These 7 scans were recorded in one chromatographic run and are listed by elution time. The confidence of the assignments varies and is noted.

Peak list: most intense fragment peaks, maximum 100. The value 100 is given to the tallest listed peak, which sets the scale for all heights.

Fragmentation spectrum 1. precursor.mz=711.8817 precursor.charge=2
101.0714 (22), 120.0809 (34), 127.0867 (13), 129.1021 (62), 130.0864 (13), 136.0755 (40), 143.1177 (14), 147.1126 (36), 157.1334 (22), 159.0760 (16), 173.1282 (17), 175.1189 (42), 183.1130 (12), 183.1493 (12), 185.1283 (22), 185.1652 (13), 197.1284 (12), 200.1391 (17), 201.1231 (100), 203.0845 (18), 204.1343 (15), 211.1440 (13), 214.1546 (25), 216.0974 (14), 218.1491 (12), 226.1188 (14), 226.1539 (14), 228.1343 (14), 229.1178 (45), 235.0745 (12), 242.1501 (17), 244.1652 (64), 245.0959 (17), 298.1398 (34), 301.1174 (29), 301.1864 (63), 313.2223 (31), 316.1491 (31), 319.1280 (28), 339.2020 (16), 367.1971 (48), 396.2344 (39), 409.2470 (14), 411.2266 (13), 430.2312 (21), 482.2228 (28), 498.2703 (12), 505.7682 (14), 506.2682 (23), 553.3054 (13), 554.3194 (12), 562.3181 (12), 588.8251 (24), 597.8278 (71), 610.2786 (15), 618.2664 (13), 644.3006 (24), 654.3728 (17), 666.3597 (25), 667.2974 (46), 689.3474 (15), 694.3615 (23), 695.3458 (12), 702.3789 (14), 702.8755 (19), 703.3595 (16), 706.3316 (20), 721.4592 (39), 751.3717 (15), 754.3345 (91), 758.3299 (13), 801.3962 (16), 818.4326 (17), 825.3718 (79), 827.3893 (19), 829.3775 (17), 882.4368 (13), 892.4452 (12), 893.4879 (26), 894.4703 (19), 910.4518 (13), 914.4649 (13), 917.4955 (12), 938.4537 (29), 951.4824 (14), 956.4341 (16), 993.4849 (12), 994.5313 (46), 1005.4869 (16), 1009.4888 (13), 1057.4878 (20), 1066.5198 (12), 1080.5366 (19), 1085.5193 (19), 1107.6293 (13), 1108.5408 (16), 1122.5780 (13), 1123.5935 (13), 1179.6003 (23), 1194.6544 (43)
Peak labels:
a(2) 201.12
y(10)++ 597.83
y(2) 244.17
y(1)-H2O 129.10
y(8) 994.53
b(2) 229.12
y(10) 1194.65
y(1) 147.11
b(3)-H2O 298.14
b(3) 316.15
y(7) 893.49
y(5) 666.36
y(10)-H2O++ 588.83
b(10) 1179.60
precursor-H2O++ 702.88
b(9) 1080.54
y(11)++ 654.37
precursor-NH3++ 703.36
y(2)-H2O 226.15
b(8) 951.48
y(1)-NH3 130.09
b(4)-H2O 411.23
y(9) 1107.63
y(9)++ 554.32
Proposed peptide: DLSLTNIH[+57.0215]EVPK
Certainty: 40%
Could also be: DLSLTNIHE[+57.0215]VPK (prob. 35%)
Precursor neutral mass: 1421.749 Da

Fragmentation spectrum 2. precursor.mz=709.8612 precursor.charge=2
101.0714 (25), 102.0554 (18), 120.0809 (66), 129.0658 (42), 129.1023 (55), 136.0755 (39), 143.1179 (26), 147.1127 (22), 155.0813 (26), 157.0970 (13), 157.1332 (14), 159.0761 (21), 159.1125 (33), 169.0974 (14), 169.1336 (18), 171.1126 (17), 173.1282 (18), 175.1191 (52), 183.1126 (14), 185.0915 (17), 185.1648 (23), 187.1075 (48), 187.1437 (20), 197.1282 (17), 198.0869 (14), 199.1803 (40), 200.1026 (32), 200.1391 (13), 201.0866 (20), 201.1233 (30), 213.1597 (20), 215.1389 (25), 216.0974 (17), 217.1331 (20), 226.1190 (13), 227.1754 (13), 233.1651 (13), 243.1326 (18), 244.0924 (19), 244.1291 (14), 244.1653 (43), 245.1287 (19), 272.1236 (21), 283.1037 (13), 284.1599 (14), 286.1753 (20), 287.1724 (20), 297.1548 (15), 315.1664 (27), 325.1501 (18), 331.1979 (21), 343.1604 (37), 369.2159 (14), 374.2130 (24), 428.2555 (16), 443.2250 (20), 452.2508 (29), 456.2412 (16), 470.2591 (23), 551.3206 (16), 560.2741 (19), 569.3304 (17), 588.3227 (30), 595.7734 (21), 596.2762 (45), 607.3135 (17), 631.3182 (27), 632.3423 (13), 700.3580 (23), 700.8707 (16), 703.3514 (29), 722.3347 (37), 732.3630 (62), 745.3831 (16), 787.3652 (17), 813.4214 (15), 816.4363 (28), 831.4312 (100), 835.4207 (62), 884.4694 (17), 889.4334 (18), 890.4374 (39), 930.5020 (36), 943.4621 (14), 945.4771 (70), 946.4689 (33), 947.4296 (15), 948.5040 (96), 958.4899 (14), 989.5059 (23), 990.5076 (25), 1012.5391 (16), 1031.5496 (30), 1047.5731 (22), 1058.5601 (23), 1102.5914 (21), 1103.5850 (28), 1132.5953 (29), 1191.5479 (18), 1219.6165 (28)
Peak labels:
y(8) 948.50
imm. F 120.08
y(7) 835.42
y(1)-H2O 129.10
y(2) 244.17
b(2) 129.07
int AN[+0.9840]GV 343.16
y(6) 722.33
b(3) 200.10
y(11) 1219.62
a(2) 101.07
y(9) 1047.57
y(1) 147.11
y(3) 331.20
int N[+0.9840]GV 272.12
int GAN[+0.9840] 244.09
imm. E 102.06
y(5) 607.31
Proposed peptide: AGAN[+0.9840]GVLLDEFSPK
Certainty: 98%
Calculated monoisotopic mass: 1417.7089 Da | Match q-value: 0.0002 | Precursor neutral mass: 1417.708 Da

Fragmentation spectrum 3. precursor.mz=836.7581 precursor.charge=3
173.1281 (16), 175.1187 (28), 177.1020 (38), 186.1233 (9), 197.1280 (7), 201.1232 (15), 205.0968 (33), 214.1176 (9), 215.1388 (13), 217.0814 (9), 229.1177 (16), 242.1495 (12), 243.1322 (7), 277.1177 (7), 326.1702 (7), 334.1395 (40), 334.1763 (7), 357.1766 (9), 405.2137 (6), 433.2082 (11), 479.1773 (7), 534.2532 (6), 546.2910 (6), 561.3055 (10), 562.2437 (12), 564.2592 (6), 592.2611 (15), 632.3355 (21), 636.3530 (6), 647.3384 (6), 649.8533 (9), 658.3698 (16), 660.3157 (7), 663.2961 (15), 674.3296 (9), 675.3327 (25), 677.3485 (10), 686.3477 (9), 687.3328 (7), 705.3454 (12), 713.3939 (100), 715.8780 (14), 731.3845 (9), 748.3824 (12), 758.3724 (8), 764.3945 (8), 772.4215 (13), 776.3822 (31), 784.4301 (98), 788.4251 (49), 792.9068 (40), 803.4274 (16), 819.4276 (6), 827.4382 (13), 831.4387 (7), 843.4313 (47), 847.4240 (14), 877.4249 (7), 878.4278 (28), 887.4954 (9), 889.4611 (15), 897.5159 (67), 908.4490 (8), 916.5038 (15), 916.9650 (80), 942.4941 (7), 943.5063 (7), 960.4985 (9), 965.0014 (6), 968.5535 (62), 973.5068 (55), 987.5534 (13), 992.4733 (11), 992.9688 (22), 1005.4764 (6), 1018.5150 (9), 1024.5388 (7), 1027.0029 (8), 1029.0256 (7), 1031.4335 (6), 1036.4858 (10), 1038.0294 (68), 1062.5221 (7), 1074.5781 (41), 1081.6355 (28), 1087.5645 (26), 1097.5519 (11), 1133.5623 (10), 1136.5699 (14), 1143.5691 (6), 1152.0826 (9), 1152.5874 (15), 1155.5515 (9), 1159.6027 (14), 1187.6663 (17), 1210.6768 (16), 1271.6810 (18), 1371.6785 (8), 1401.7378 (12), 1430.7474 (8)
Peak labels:
y(7)-H2O 713.39
y(18)++ 916.97
y(20)++ 1038.03
y(19)++ 973.51
y(8) 788.43
y(17)++ 843.43
y(16)++ 792.91
b(3) 334.14
a(2) 177.10
b(2) 205.10
y(1) 175.12
y(21)++ 1087.56
b(6) 675.33
y(6) 632.34
int EV 229.12
y(22)++ iso1 1152.59
int EV-CO 201.12
b(10) 1136.57
y(12) 1159.60
int EL-CO 215.14
b(4) 433.21
y(14)++ 686.35
y(22)++ 1152.08
int NV-CO 186.12
int SE 217.08
int NV 214.12
y(9) 887.50
y(14) 1371.68
y(18)-NH3++ 908.45
y(15)++ 764.39
y(20)-H2O++ 1029.03
int FE 277.12
int EL 243.13
y(19)-NH3++ 965.00
a(6) 647.34
y(22)-NH3++ 1143.57
a(4) 405.21
Proposed peptide: GFEVELFTGRPDGTNVGVASEVAR at M+1
Certainty: 99%
Calculated monoisotopic mass: 2506.2452 Da | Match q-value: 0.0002 | Precursor neutral mass: 2507.252 Da (M+1 peak)

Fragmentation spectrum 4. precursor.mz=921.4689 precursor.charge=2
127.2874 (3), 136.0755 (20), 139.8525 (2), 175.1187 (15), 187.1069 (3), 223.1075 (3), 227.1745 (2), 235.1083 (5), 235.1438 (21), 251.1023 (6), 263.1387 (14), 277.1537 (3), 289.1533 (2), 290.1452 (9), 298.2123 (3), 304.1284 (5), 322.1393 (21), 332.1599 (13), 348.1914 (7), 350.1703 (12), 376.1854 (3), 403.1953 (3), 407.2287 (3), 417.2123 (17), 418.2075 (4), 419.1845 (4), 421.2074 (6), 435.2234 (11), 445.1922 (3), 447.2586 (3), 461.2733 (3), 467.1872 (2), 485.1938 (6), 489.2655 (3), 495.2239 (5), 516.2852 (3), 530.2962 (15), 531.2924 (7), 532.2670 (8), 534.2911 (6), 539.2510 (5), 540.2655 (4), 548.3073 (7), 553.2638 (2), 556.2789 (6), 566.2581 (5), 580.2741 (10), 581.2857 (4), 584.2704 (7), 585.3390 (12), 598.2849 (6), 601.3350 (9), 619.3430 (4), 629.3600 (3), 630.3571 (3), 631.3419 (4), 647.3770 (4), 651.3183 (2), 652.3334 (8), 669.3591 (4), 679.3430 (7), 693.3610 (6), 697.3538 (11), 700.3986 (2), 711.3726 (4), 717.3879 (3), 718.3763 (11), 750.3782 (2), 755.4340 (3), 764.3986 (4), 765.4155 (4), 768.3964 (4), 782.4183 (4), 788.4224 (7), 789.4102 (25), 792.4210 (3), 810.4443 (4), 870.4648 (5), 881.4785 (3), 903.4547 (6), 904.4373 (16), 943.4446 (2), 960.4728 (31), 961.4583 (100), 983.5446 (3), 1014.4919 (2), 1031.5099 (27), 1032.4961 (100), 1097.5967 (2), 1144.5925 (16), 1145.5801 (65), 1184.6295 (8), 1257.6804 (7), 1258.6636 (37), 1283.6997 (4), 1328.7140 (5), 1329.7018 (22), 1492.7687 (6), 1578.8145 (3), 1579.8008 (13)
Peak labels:
y(10) 1032.50
y(9) 961.46
y(11) 1145.58
y(12) 1258.66
y(7) 789.41
y(13) 1329.70
a(2) 235.14
int SYA 322.14
imm. Y 136.08
y(8) 904.44
y(1) 175.12
b(2) 263.14
y(15) 1579.80
b(3)-H2O 332.16
b(3) 350.17
int SYAL 435.22
b(6) 697.35
y(6) 718.38
y(2) 290.15
y(4) 532.27
b(5) 584.27
b(6)-H2O 679.34
int YAL 348.19
y(14) 1492.77
int VSYA 421.21
int SY 251.10
a(5) 556.28
b(4)-H2O 495.22
int SYA-H2O 304.13
int YA 235.11
b(5)-H2O 566.26
y(3) 419.18
a(6) 669.36
y(5) 631.34
b(7) 810.44
b(7)-H2O 792.42
b(8) 881.48
int SY-CO 223.11
int VS 187.11
int ALL 298.21
int YALL 461.27
y(10)-H2O 1014.49
y(9)-H2O 943.44
int LL 227.17
Proposed peptide: YVSYALLAGDASVLQ[+0.9840]DR
Certainty: 95%
Calculated monoisotopic mass: 1840.9207 Da | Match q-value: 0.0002 | Precursor neutral mass: 1840.923 Da

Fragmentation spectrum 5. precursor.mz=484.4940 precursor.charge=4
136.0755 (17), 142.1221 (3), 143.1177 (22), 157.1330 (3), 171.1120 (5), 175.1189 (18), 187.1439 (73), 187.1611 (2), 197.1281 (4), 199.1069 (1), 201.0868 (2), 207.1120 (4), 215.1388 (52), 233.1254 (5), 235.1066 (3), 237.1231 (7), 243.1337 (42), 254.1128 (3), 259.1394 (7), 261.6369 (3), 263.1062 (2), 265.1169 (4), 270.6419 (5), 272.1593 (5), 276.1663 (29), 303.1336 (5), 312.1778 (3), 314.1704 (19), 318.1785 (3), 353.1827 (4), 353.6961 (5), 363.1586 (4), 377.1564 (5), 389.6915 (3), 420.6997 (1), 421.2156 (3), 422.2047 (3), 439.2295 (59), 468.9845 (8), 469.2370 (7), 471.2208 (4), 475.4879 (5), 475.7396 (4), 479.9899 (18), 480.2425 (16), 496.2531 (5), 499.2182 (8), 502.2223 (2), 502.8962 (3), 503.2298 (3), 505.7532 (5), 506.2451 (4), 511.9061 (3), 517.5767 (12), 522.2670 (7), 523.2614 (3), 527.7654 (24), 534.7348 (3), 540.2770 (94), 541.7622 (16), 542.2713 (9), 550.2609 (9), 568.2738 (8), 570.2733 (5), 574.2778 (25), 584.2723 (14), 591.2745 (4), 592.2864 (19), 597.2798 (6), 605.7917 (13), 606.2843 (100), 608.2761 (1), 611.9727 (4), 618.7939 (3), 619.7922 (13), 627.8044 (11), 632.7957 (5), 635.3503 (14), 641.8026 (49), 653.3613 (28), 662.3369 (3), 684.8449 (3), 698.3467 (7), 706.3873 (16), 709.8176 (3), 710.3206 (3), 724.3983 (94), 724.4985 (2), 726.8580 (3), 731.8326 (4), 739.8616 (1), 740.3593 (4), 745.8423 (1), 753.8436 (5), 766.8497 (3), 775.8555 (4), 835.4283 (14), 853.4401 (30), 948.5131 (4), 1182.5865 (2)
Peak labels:
y(4) 540.28
y(6) 724.40
a(2) 187.14
y(3) 439.23
b(2) 215.14
y(2) 276.17
y(5) 653.36
int LG-CO 143.12
precursor-H2O++++ 479.99
y(1) 175.12
imm. Y 136.08
y(6)-H2O 706.39
precursor-H2O++++ iso1 480.24
y(9)++ 584.27
y(5)-H2O 635.35
y(10)++ 619.79
y(2)-NH3 259.14
y(4)-H2O 522.27
int TY-CO 237.12
int LG 171.11
y(6)-H2O++ 353.70
y(4)++ 270.64
b(3) 272.16
int AY-CO 207.11
int TY 265.12
b(2)-H2O 197.13
y(13)++ 775.86
y(3)-NH3 422.20
int AY 235.11
y(13)-H2O++ 766.85
y(3)-H2O 421.22
y(4)-H2O++ 261.64
y(5)-H2O++ 318.18
int PT 199.11
Proposed peptide: TLGLPTNAYIEALTYTR, carrying a calcium ion in place of two protons (+37.947 Da) at an undetermined site
Certainty: 90%
Precursor neutral mass: 1933.947 Da

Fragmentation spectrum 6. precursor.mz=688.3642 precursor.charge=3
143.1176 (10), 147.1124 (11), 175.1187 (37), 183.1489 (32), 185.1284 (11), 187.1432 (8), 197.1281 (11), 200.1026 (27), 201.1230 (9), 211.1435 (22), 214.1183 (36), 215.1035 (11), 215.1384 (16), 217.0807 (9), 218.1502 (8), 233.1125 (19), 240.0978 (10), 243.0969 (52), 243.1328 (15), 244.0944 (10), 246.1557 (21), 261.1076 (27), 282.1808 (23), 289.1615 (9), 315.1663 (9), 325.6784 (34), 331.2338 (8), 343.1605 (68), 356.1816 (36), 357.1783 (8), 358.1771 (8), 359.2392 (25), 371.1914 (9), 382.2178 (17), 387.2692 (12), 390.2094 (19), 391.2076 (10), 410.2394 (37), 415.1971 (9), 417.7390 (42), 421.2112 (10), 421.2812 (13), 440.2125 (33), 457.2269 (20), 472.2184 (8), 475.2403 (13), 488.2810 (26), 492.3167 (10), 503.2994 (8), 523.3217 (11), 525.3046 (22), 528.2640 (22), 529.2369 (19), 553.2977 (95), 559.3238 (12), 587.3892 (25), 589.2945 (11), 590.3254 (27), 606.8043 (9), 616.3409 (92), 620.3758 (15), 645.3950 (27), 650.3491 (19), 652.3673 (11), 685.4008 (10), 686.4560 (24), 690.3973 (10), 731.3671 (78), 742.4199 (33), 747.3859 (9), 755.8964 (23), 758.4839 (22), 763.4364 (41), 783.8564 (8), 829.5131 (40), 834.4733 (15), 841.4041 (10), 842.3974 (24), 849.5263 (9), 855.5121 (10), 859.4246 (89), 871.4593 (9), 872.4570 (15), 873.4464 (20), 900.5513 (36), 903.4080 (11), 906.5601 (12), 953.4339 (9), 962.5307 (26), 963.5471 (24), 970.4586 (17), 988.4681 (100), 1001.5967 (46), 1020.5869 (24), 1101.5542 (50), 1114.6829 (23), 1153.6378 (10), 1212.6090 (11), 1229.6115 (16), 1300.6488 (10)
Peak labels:
y(9) 988.47
b(5) 553.30
y(6) 616.34
y(8) 859.42
y(7) 731.37
b(3) 343.16
y(10) 1101.55
b(7) 763.44
y(1) 175.12
int PLAQ 410.24
b(2) 214.12
b(4) 440.21
int PL-CO 183.15
int AQ 200.10
y(4) 488.28
b(9) 962.53
y(3) 359.24
y(8)-NH3 842.40
int PLA 282.18
y(14)++ 755.90
a(5) 525.30
int PL 211.14
y(2) 246.16
b(6) 650.35
y(9)-H2O 970.46
int LE-CO 215.14
y(11) 1229.61
b(8) 834.47
int PLPLAQ 620.38
int LE 243.13
int PLPL 421.28
y(5) 559.32
int LA 185.13
int PLAQLE 652.37
int PLAQL 523.32
int QD 244.09
int PLPLA 492.32
y(12) 1300.65
y(8)-H2O++ 421.21
y(14)-NH3++ 747.39
int QLE 371.19
a(3) 315.17
y(7)-H2O++ 357.18
Proposed peptide: [+57.0215]-VGEPLPLAQLEQDGAELAR
Certainty: 65%
Precursor neutral mass: 2062.071 Da

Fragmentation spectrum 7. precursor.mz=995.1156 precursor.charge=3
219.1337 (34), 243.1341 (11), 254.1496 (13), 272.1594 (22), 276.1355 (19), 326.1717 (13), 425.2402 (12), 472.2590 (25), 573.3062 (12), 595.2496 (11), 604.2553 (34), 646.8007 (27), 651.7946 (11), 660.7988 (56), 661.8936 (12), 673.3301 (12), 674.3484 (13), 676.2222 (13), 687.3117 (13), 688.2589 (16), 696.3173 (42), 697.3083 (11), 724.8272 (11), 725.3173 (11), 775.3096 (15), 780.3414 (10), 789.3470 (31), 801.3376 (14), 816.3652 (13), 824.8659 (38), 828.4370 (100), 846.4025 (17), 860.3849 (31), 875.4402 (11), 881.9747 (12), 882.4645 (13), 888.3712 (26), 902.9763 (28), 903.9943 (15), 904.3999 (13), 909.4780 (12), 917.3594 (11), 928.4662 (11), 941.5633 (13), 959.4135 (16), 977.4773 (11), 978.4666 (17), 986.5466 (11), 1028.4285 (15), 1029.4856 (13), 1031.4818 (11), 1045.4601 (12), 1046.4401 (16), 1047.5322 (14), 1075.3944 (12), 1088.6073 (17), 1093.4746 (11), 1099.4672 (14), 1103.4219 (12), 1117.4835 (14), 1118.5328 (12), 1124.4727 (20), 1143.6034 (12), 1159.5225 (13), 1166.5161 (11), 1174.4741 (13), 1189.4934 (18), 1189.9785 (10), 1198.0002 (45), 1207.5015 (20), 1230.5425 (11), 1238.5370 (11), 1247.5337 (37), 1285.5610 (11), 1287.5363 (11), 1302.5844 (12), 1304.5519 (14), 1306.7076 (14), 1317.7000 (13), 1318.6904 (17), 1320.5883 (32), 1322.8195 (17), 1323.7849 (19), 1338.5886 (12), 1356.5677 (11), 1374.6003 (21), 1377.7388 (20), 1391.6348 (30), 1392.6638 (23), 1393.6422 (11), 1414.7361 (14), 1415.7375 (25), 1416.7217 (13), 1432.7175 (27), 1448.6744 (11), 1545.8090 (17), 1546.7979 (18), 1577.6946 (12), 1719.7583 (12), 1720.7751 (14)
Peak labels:
b(12)++ 660.80
b(22)++ 1198.00
b(13)++ 696.32
b(16)++ 824.87
b(23)++ 1247.53
y(2) 219.13
b(11)++ 604.26
b(12) 1320.59
b(15)++ 789.35
b(17)++ 860.38
b(13) 1391.63
b(4) 472.26
y(3)-H2O 272.16
b(13)-NH3 1374.60
b(11) 1207.50
b(2) 276.14
b(11)-H2O 1189.49
b(8) 846.40
b(17) iso1 1720.78
y(10)-H2O 1159.52
b(13)-H2O++ 687.31
b(16)-NH3++ 816.37
b(6) 674.35
b(17) 1719.76
b(15) 1577.69
b(12)-H2O 1302.58
b(5) 573.31
b(25)-H2O++ 1338.59
b(10) 1093.47
b(14)++ 724.83
b(23)-H2O++ 1238.54
b(11)-H2O++ 595.25
b(12)-H2O++ 651.79
b(15)-H2O++ 780.34
Proposed peptide: KM[+15.9949]PVTTGDC[+57.0215]SNIAGEAASYFDM[+31.9898]VISAIS
Certainty: 80%
Precursor neutral mass: 2982.325 Da

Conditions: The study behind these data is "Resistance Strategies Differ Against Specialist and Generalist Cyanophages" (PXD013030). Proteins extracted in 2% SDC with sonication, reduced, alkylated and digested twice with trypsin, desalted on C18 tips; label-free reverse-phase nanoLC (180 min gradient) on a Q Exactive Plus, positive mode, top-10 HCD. Experimental condition: organism: Synechococcus; treatment: cyanophage infection. Proteolysis: trypsin. Fragmented by HCD.